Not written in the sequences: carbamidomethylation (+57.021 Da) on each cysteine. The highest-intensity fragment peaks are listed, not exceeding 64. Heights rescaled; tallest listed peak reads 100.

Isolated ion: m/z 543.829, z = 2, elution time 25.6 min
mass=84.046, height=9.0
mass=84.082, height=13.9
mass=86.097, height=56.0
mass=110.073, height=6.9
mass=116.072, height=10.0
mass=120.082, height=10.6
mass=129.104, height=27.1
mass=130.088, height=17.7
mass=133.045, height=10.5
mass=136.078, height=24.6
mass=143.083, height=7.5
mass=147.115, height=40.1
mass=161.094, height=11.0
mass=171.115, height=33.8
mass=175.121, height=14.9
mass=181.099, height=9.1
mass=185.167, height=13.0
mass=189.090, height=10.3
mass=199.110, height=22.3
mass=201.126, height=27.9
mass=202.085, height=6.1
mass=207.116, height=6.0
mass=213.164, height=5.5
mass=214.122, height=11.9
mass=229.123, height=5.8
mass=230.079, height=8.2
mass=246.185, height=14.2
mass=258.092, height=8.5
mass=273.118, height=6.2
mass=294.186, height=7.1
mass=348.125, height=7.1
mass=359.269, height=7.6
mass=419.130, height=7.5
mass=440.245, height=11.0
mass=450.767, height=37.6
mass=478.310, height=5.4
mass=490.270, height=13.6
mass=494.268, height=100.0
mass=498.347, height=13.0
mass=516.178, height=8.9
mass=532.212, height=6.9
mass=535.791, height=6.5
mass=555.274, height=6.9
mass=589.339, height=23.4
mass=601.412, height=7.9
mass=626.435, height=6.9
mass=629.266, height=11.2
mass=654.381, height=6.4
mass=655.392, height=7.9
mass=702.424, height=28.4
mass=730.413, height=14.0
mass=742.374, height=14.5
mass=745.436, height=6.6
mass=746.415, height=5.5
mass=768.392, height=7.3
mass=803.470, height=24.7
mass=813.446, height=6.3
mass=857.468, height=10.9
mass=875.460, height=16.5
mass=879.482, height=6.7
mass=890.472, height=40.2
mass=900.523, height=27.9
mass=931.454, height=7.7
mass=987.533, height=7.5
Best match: MTDIKPILR - low
Fragment assignments: 84.08 [immonium K-NH3]; 86.10 [immonium L/I]; 175.12 [y1]; 348.13 [b3]; 498.35 [y4]; 626.44 [y5]

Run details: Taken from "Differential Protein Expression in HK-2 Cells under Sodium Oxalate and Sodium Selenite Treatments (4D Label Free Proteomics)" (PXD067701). Sample origin: Homo sapiens. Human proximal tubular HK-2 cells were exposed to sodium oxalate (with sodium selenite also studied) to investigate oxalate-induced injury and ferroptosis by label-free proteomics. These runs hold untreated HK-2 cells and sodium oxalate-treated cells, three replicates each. Experimental condition: strain: HK-2; material: cells; treatment: sodium oxalate. The protein sample was treated with trypsin for digestion. The instrument was Q Exactive, and the fragmentation method was HCD.